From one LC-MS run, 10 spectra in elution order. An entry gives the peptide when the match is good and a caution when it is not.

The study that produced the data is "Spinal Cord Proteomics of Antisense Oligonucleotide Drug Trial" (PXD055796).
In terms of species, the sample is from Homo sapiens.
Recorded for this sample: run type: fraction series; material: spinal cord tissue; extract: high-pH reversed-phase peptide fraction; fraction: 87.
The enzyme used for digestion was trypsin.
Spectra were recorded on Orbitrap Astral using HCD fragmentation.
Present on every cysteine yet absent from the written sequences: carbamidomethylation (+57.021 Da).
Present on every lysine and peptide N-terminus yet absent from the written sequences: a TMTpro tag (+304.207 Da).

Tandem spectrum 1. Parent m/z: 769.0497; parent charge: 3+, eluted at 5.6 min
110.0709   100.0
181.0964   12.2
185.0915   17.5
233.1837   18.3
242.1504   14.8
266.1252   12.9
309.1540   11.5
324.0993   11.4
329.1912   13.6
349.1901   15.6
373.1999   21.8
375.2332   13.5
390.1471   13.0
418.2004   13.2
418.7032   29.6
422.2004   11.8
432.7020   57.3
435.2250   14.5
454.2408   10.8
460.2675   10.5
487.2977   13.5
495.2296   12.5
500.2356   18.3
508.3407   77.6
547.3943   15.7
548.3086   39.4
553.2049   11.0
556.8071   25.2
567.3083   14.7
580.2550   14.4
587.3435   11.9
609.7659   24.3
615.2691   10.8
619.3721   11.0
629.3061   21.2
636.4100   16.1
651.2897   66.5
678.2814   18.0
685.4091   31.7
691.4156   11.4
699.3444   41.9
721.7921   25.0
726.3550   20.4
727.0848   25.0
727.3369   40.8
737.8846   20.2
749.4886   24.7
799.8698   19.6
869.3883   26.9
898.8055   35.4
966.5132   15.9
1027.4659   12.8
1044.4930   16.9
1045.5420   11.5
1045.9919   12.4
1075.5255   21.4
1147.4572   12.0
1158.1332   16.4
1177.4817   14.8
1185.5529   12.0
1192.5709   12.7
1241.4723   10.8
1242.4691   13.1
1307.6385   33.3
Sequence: FDCHYCRDPLQGK as its M+1 isotope
Certainty: possible, 60%
Other possibilities: FDCHYCRDPLQ[+0.9840]GK, unlikely, 30%
Fragment annotation (first sequence): imm(H) at 110.0709, b4(2+) at 432.7020, y2 at 508.3407, b2 at 567.3083, y3-NH3 at 619.3721, y3 at 636.4100, a3 at 699.3444, b3 at 727.3369, y4 at 749.4886, b5 at 1027.4659

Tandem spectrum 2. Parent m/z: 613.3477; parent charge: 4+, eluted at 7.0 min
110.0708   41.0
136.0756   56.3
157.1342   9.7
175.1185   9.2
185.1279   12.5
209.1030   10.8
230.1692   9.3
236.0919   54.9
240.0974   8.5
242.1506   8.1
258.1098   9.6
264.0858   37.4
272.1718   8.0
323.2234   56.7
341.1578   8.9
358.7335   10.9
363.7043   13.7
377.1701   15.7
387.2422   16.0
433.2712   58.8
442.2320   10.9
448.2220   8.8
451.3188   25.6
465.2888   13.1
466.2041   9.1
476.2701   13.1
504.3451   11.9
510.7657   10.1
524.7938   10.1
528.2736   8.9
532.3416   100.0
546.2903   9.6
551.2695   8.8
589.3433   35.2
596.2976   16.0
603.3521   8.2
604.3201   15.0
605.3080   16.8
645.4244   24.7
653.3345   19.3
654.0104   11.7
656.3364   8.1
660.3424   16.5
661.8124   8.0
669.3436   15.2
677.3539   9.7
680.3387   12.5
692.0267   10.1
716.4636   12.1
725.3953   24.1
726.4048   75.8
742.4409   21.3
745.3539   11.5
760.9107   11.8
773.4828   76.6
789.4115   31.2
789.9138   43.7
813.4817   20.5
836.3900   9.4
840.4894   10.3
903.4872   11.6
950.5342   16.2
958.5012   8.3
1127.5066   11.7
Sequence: QVIAGVGALEQEHAQYK as its M+1 isotope
Certainty: confident, 99%
Fragment annotation: imm(H) at 110.0708, imm(Y) at 136.0756, internal IA-CO at 157.1342, internal IA at 185.1279, internal HA at 209.1030, internal EQ-H2O at 240.0974, internal IAG at 242.1506, internal EQ at 258.1098, b1 at 433.2712, internal ALEQ at 442.2320, y1 at 451.3188, internal QEHA at 466.2041, a2 at 504.3451, b2 at 532.3416, y7(2+) at 604.3201, b3 at 645.4244, b4 at 716.4636, y9(2+) at 725.3953, y3 at 742.4409, y10(2+) at 760.9107, b5 at 773.4828, y11(2+) at 789.4115, y11(2+)+i at 789.9138, y4 at 813.4817, y5 at 950.5342

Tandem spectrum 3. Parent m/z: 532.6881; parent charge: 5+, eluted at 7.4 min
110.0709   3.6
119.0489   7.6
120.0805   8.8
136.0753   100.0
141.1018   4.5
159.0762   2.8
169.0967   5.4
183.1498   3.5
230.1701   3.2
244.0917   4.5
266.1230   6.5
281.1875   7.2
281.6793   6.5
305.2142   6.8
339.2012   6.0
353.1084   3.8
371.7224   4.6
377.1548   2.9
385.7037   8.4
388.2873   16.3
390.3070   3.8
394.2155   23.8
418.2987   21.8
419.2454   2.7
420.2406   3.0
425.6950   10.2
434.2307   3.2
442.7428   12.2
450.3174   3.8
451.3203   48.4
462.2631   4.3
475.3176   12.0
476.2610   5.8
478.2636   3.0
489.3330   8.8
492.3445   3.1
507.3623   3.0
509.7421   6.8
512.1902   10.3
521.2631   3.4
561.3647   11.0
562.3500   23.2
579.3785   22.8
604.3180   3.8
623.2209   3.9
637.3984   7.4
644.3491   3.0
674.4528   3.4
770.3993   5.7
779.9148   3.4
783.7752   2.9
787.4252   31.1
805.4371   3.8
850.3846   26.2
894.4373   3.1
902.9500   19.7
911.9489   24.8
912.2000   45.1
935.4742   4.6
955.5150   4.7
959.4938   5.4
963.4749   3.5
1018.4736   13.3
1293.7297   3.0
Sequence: no peptide assigned

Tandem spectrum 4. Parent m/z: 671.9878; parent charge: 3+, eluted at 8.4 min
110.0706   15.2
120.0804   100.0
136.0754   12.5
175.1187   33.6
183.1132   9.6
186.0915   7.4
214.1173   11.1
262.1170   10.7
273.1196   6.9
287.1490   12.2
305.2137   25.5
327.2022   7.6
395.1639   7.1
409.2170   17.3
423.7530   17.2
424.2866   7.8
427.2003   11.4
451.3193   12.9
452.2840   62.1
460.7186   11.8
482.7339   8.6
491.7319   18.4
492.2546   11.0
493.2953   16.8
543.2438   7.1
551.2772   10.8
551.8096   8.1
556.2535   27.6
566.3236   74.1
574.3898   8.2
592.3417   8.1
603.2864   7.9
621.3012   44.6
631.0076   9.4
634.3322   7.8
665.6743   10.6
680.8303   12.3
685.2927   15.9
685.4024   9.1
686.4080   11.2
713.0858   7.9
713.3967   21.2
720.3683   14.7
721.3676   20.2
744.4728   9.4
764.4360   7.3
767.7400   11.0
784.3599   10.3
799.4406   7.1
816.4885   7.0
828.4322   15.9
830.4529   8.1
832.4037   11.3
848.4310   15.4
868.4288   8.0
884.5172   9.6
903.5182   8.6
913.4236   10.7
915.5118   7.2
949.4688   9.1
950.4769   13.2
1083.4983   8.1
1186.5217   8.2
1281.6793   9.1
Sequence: FNFN[+0.9840]GDTQVEM[+15.9949]SFR as its M+1 isotope
Certainty: possible, 50%
Other possibilities: FNFNGDTQVEM[+15.9949]SFR as its M+2 isotope, unlikely, 35%
Fragment annotation (first sequence): imm(F) at 120.0804, y1 at 175.1187, internal NF at 262.1170, intact tag at 305.2137, y3 at 409.2170, a1 at 424.2866, b1 at 452.2840, y4-CH4SO at 492.2546, y4 at 556.2535, b2 at 566.3236, y5-CH4SO at 621.3012, y5 at 685.2927, a3 at 685.4024, a3+i at 686.4080, b3 at 713.3967, y6-CH4SO at 720.3683, y6-CH4SO+i at 721.3676, y6 at 784.3599, b4 at 828.4322, b5-NH3 at 868.4288, y8-CH4SO at 949.4688, y8-CH4SO+i at 950.4769, b7-H2O at 1083.4983

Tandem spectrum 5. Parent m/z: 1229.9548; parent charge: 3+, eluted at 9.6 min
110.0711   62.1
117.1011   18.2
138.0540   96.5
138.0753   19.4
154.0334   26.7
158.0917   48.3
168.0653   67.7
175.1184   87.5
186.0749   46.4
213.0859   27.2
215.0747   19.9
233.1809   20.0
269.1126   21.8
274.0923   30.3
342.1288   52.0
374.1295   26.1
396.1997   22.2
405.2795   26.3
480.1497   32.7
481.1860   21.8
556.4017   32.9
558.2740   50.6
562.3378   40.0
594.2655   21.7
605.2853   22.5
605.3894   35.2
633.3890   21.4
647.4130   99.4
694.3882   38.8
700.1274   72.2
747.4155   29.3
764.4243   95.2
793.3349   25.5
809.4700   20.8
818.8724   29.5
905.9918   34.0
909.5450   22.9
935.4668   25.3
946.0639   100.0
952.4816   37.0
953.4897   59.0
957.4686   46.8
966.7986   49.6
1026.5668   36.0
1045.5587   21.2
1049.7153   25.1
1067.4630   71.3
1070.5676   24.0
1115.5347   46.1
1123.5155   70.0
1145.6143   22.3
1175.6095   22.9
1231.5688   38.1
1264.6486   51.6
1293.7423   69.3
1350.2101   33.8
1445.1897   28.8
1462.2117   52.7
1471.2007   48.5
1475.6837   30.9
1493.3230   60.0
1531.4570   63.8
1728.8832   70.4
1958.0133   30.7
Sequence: WTTAPKPTMADELYNQDYPIHSVEDR as its M+2 isotope
Certainty: possible, 60%
Fragment annotation: imm(H) at 110.0711, y1-NH3 at 158.0917, y1 at 175.1184, y9(2+) at 558.2740, y5 at 605.2853, b4 at 764.4243, y8 at 952.4816, y8+i at 953.4897, y9 at 1115.5347

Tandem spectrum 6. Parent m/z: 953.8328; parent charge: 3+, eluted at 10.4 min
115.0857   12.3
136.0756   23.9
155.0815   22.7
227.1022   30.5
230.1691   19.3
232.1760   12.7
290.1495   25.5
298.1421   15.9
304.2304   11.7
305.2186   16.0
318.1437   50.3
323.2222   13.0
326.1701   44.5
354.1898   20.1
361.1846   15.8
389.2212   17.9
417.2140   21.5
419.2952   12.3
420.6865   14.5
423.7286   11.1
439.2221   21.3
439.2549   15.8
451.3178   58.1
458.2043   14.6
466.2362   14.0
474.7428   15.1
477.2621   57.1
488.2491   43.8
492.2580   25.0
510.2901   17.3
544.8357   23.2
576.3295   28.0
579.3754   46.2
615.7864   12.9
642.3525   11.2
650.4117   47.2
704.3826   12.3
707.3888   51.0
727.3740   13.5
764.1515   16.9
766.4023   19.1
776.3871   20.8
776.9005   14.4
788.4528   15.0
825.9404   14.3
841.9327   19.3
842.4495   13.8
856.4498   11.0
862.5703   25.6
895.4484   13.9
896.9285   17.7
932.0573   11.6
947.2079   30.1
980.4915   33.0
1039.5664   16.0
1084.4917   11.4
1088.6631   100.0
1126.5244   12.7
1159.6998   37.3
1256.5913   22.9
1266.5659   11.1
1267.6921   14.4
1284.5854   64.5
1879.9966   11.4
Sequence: GDVMSTACGTPGYVAPEVLAQK
Certainty: confident, 99%
Error: -1.3 ppm
Fragment annotation: imm(Y) at 136.0756, internal PGY at 318.1437, internal PEV at 326.1701, internal PGYV at 417.2140, internal PEVL at 439.2549, y1 at 451.3178, b2 at 477.2621, internal PGYVA at 488.2491, internal PEVLA at 510.2901, y7(2+) at 544.8357, b3 at 576.3295, y2 at 579.3754, y3 at 650.4117, b5-H2O at 776.3871, y12(2+) at 788.4528, y5 at 862.5703, b6 at 895.4484, y7 at 1088.6631, b8 at 1126.5244, y8 at 1159.6998, a10 at 1256.5913, b10-H2O at 1266.5659, b10 at 1284.5854

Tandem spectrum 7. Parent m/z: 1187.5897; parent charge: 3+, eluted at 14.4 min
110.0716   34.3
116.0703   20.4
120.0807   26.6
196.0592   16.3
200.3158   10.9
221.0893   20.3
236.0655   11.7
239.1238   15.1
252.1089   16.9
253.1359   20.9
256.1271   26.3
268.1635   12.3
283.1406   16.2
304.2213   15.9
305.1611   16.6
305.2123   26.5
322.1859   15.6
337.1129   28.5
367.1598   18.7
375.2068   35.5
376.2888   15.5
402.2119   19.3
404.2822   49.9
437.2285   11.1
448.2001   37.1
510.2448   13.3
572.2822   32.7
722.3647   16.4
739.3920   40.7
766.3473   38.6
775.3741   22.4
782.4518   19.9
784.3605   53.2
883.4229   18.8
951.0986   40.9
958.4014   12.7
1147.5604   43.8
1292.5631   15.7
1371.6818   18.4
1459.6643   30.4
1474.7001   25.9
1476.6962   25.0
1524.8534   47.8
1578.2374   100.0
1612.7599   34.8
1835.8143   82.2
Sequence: VPDGLPSALEQLYMEHNNVYTVPDSYFR as its M+2 isotope
Certainty: probable, 90%
Fragment annotation: imm(H) at 110.0716, imm(F) at 120.0807, internal HN at 252.1089, internal PSA at 256.1271, internal GLP at 268.1635, y2-NH3 at 305.1611, intact tag at 305.2123, y2 at 322.1859, a1 at 376.2888, b1 at 404.2822, y4 at 572.2822, y6-H2O at 766.3473, y6 at 784.3605, y7 at 883.4229, y12 at 1474.7001, b12 at 1524.8534, y27(2+) at 1578.2374

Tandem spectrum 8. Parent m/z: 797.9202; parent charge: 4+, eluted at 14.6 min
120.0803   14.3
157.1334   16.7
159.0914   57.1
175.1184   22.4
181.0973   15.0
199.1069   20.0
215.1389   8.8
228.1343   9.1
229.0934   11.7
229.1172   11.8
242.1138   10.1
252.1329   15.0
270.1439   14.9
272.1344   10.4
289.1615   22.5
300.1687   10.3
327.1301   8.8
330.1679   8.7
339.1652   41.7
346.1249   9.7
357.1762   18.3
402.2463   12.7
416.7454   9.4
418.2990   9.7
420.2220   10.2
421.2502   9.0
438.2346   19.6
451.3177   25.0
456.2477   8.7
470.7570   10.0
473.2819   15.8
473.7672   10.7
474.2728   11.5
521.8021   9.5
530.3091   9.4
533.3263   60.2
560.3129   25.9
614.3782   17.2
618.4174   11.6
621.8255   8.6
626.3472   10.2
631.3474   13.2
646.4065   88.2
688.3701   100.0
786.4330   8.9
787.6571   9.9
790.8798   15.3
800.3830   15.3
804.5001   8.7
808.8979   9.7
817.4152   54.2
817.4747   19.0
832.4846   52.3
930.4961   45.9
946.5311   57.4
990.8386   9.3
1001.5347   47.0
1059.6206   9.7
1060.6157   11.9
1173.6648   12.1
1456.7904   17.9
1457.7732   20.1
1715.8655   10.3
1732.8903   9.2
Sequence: LDLWNLNNDTEVPTASVAIEGASALNR as its M+1 isotope
Certainty: confident, 98%
Fragment annotation: imm(W) at 159.0914, y1 at 175.1184, internal PT-H2O at 181.0973, internal PT at 199.1069, internal NL at 228.1343, internal NN at 229.0934, internal DL at 229.1172, internal PTA-H2O at 252.1329, internal PTA at 270.1439, y2-NH3 at 272.1344, y2 at 289.1615, internal LW at 300.1687, internal TEV at 330.1679, internal DTE at 346.1249, internal PTAS at 357.1762, y3 at 402.2463, b1 at 418.2990, y4-NH3 at 456.2477, y4 at 473.2819, b2 at 533.3263, y5 at 560.3129, a3 at 618.4174, y6 at 631.3474, b3 at 646.4065, y7 at 688.3701, y8-NH3 at 800.3830, y8 at 817.4152, b4 at 832.4846, y9 at 930.4961, b5 at 946.5311, y10 at 1001.5347, b6 at 1059.6206, b6+i at 1060.6157, b7 at 1173.6648, y15 at 1456.7904

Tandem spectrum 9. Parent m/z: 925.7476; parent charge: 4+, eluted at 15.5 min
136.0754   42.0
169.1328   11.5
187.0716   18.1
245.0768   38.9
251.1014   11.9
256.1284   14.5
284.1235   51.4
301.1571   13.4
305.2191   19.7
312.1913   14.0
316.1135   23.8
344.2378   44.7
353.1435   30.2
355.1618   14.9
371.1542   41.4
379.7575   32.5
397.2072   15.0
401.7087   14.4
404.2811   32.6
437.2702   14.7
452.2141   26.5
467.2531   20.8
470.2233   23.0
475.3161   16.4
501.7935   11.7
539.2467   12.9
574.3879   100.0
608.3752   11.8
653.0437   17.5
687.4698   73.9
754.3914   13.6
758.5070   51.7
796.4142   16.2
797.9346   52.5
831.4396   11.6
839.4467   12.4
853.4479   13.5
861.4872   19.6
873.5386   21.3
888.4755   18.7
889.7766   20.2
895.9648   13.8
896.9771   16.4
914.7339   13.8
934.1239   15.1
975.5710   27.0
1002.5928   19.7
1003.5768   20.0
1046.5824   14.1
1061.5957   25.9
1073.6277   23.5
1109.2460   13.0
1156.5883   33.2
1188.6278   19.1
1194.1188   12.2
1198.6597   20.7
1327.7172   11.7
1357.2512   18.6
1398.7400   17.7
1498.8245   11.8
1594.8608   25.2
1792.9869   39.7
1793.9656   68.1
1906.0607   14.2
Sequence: VAVIADEAYSPADSVLPTPVAEHSLELMLLSR as its M+2 isotope
Certainty: confident, 99%
Fragment annotation: imm(Y) at 136.0754, internal AD at 187.0716, internal DE at 245.0768, internal YS at 251.1014, internal SPA at 256.1284, internal PAD at 284.1235, internal LPT at 312.1913, internal ADE at 316.1135, internal SPAD at 371.1542, internal PVAE at 397.2072, b1 at 404.2811, internal PADSV at 470.2233, b2 at 475.3161, b3 at 574.3879, b4 at 687.4698, b5 at 758.5070, y14(2+) at 797.9346, y15-H2O(2+) at 839.4467, y7 at 861.4872, b6 at 873.5386, y16-NH3(2+) at 888.4755, y16(2+) at 896.9771, b7 at 1002.5928, y19(2+) at 1046.5824, y9 at 1061.5957, b8 at 1073.6277, y10 at 1198.6597, y11 at 1327.7172, y12 at 1398.7400, y14 at 1594.8608, y16 at 1792.9869, y17 at 1906.0607

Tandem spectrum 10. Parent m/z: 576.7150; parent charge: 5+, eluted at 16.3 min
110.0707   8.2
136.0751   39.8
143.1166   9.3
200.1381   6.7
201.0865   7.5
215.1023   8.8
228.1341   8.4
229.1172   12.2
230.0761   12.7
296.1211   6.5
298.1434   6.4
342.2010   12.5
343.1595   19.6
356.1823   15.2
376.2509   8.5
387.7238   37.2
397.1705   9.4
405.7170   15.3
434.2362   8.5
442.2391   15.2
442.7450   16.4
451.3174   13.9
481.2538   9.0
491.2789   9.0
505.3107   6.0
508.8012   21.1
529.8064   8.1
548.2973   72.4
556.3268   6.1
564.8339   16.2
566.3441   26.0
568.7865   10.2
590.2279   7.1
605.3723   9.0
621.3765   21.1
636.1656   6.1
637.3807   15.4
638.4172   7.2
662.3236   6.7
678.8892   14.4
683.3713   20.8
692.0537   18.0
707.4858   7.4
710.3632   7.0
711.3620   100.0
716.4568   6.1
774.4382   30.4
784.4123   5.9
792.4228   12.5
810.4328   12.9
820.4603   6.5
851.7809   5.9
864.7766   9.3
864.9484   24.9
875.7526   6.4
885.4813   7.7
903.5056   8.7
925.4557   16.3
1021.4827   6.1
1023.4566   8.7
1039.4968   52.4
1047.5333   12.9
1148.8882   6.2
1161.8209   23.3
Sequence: ADGYVDNLAEAVDLLLQHADK as its M+1 isotope
Certainty: confident, 99%
Fragment annotation: imm(H) at 110.0707, imm(Y) at 136.0751, internal NL-CO at 200.1381, internal AE at 201.0865, internal VD at 215.1023, internal NL at 228.1341, internal DL at 229.1172, internal DN at 230.0761, internal DLL at 342.2010, internal DNL at 343.1595, b1 at 376.2509, y4(2+) at 387.7238, y5-H2O(2+) at 442.7450, y1 at 451.3174, b2 at 491.2789, b3 at 548.2973, y7-NH3(2+) at 556.3268, y7(2+) at 564.8339, y2 at 566.3441, y8(2+) at 621.3765, y3 at 637.3807, y9(2+) at 678.8892, b4 at 711.3620, y4 at 774.4382, b5-H2O at 792.4228, b5 at 810.4328, b6 at 925.4557, b7-H2O at 1021.4827, b7 at 1039.4968